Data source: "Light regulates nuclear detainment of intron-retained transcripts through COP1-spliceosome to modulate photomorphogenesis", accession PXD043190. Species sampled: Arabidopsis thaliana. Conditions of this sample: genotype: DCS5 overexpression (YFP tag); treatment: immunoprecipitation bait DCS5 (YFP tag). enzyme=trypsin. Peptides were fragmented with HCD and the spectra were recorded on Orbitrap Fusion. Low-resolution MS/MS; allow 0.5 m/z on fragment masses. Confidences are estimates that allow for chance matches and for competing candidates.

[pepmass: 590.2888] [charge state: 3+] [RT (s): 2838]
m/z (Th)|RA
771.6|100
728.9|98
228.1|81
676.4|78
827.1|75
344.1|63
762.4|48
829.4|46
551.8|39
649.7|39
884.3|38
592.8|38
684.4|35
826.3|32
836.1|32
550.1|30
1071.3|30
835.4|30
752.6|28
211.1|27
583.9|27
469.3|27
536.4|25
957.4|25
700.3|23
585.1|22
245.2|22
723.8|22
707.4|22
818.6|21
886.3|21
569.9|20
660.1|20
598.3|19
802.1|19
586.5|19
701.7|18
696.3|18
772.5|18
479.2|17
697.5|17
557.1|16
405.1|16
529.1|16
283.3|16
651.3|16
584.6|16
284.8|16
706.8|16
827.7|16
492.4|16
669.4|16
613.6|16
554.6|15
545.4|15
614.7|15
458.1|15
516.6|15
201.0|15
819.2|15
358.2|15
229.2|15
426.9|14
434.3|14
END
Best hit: VQEDLLNKENELHGM 0.99
PTMs: none
Precursor error: -0.9 ppm
Share of listed intensity explained: 31%
Neutral mass: 1767.845 Da
Explained peaks: 771.6 is y13^2+; 228.1 is b2; 344.1 is y3; 829.4 is y7; 649.7 is y11^2+; 592.8 is y10^2+ or b10^2+; 1071.3 is y9; 835.4 is y14^2+; 211.1 is b2-NH3; 536.4 is y9^2+; 957.4 is y8; 700.3 is y6; 479.2 is y8^2+; 706.8 is y12^2+